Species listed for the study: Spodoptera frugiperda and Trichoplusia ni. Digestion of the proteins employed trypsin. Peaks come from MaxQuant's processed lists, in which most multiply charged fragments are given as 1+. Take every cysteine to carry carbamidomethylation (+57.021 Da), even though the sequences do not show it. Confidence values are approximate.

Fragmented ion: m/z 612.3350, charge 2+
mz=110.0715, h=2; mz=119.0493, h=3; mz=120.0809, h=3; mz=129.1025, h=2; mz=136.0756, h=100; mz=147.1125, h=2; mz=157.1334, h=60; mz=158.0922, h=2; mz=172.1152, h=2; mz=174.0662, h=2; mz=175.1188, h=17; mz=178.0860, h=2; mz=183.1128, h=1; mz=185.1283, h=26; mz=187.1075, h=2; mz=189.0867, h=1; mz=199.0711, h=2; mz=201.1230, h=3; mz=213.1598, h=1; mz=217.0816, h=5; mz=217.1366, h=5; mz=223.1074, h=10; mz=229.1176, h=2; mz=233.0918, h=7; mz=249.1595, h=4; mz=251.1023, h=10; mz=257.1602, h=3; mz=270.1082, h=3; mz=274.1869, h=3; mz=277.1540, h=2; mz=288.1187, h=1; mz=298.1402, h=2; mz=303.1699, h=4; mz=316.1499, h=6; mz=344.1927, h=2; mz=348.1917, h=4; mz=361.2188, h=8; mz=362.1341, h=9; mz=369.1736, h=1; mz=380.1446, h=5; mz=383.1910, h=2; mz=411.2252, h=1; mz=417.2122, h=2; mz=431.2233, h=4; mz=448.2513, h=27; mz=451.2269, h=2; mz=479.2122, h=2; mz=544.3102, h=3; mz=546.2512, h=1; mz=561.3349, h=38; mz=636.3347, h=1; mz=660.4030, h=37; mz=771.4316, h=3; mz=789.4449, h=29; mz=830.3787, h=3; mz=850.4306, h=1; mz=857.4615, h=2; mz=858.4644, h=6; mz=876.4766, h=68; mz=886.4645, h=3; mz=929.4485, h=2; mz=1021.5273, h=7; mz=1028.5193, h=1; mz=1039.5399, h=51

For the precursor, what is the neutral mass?
Take the m/z, subtract 1.00728, multiply what remains by 2, and you get 1222.655 Da.

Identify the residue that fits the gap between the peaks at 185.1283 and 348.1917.
For a gap of 163.0634, the match is tyrosine (Y), with residue mass 163.0633.

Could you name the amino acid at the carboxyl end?
Arginine [R].

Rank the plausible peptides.
ALYSEVLSSVR
Confidence: very strong

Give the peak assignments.
immonium Y = 136.0756, a(2) = 157.1334, y(1)-NH3 = 158.0922, y(1) = 175.1188, internal LS-H2O = 183.1128, b(2) = 185.1283, internal SV = 187.1075, internal SE-CO = 189.0867, internal SE-H2O = 199.0711, internal LS = 201.1230, internal VL = 213.1598, internal SE = 217.0816, internal YS-CO = 223.1074, internal EV = 229.1176, internal YS-H2O = 233.0918, internal LY-CO = 249.1595, internal YS = 251.1023, y(2)-NH3 = 257.1602, y(2) = 274.1869, internal LY = 277.1540, internal SEV-H2O = 298.1402, internal SEV = 316.1499, y(3)-NH3 = 344.1927, b(3) = 348.1917, y(3) = 361.2188, internal YSE-H2O = 362.1341, internal YSE = 380.1446, b(4)-H2O = 417.2122, y(4)-NH3 = 431.2233, y(4) = 448.2513, internal YSEV = 479.2122, y(5)-NH3 = 544.3102, b(5)-H2O = 546.2512, y(5) = 561.3349, y(6) = 660.4030, y(7)-H2O = 771.4316, y(7) = 789.4449, y(8)-H2O = 858.4644, y(8) = 876.4766, y(9)-H2O = 1021.5273, y(9) = 1039.5399

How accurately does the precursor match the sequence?
The calculated m/z is 612.3352, so the error is -0.2 ppm.